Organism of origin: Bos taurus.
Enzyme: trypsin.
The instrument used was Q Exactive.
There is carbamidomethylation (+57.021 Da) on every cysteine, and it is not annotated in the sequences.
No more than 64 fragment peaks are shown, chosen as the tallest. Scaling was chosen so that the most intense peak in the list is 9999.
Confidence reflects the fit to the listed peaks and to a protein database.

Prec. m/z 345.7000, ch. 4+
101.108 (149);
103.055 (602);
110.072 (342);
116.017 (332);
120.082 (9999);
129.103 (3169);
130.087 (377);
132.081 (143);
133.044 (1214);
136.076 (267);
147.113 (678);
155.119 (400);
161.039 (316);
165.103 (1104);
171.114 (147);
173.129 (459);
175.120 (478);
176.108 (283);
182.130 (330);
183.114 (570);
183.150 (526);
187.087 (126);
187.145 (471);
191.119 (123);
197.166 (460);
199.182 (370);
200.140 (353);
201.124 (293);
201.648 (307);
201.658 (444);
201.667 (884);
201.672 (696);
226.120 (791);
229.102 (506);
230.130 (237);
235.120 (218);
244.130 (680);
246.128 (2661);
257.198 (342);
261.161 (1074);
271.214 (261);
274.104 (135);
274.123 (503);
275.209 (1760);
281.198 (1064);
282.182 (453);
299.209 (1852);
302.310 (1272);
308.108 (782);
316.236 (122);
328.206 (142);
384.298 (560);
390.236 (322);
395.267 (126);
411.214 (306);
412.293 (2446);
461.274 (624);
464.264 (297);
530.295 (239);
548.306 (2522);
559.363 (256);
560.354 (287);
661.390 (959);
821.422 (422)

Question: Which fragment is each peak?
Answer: y1 at 147.113; y2 at 275.209; y3 at 390.236; y4 at 461.274; y5 at 548.306; y6 at 661.390; y7 at 821.422; y7++ at 411.214; b2 at 200.140; b3 at 299.209; b4 at 412.293; b5 at 559.363; y1-H2O at 129.103; y1-NH3 at 130.087; y2-H2O at 257.198; y5-H2O at 530.295; b2-H2O at 182.130; b2-NH3 at 183.114; b3-H2O at 281.198; b3-NH3 at 282.182; b4-NH3 at 395.267; a1 at 101.108; a3 at 271.214; a4 at 384.298; internal-AV at 171.114; internal-LS-CO at 173.129; internal-LS at 201.124; internal-DK at 244.130; internal-CL-CO at 246.128; internal-IF at 261.161; internal-SAD at 274.104; internal-CL at 274.123; internal-FC at 308.108; imm F at 120.082; imm C(cam) at 133.044

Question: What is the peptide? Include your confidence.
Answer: {"KAVIFCLSADKK": "99%"}

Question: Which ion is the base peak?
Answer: m/z 120.082 = imm F; the immonium ion of phenylalanine.

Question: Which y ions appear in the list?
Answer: y1, y2, y3, y4, y5, y6 and y7.